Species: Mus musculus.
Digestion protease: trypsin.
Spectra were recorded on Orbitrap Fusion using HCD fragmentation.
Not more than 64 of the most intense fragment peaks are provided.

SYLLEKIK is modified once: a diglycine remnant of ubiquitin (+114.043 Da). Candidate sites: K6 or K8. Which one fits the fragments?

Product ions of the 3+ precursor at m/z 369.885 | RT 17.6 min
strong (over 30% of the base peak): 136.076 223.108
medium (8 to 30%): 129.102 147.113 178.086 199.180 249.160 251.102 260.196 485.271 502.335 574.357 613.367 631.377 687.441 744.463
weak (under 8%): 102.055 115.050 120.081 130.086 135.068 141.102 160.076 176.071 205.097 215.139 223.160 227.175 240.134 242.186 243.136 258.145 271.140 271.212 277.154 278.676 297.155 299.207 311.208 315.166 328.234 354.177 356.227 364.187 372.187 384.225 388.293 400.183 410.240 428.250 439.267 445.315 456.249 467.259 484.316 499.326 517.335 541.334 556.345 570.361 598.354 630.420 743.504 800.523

The position is K6, as in SYLLEK(gg)IK. Take y1 at 147.113 and y2 at 260.196: this evidence fits K6 and not K8.

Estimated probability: 0.99
Peak identities:
223.108  a2
136.076  Imm-Y
251.102  b2
199.180  internal LL-CO
631.377  y4
485.271  internal LEK(gg)
502.335  y3
744.463  y5
260.196  y2
147.113  y1
613.367  y4-H2O
129.102  y1-H2O
249.160  internal YL-CO
354.177  internal EK(gg)-H2O
130.086  y1-NH3
372.187  internal EK(gg)
227.175  internal LL
356.227  internal K(gg)I
328.234  internal K(gg)I-CO
467.259  internal LEK(gg)-H2O
364.187  b3
215.139  internal LE-CO
598.354  internal LLEK(gg)
277.154  internal YL
243.136  internal LE
242.186  y2-H2O
102.055  Imm-E